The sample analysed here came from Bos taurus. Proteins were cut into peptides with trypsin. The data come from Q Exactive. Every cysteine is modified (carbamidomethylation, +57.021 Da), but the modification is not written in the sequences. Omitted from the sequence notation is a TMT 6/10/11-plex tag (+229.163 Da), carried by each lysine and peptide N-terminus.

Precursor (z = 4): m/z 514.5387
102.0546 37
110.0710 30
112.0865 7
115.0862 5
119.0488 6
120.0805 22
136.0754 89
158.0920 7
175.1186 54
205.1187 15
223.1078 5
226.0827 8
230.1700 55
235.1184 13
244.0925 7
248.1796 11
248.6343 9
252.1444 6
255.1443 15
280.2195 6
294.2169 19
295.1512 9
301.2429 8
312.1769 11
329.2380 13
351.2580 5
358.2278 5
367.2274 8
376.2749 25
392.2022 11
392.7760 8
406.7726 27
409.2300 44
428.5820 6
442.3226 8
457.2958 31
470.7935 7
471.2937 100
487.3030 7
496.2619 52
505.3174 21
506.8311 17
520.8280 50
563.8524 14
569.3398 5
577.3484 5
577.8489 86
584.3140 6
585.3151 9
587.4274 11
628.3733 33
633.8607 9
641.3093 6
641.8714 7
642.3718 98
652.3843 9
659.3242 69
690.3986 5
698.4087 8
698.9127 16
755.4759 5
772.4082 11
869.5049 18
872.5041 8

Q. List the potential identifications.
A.
#1 KPQEVNELYSPHR (0.99)

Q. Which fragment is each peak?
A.
| m/z | ion |
|---|---|
| 175.1186 | y1 |
| 312.1769 | y2 |
| 409.2300 | y3 |
| 205.1187 | y3^2+ |
| 496.2619 | y4 |
| 248.6343 | y4^2+ |
| 659.3242 | y5 |
| 772.4082 | y6 |
| 587.4274 | b1 |
| 294.2169 | b1^2+ |
| 406.7726 | b3^2+ |
| 471.2937 | b4^2+ |
| 520.8280 | b5^2+ |
| 577.8489 | b6^2+ |
| 642.3718 | b7^2+ |
| 698.9127 | b8^2+ |
| 158.0920 | y1-NH3 |
| 295.1512 | y2-NH3 |
| 392.2022 | y3-NH3 |
| 641.3093 | y5-H2O |
| 569.3398 | b6-NH3^2+ |
| 633.8607 | b7-NH3^2+ |
| 690.3986 | b8-NH3^2+ |
| 226.0827 | NE-H2O internal |
| 235.1184 | PH internal |
| 244.0925 | NE internal |
| 102.0546 | Imm-E |
| 110.0710 | Imm-H |
| 112.0865 | Imm-R-NH3 |
| 136.0754 | Imm-Y |
| 230.1700 | whole tag |

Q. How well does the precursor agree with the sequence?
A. Calculation gives m/z 514.5401, hence an error of -2.8 ppm.

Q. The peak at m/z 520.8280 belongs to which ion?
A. m/z 520.8280: b5^2+, the first 5 residues (KPQEV), charge 2+.

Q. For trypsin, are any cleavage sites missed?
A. There are none.

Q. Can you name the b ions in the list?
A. b1, b3, b4, b5, b6, b7 and b8.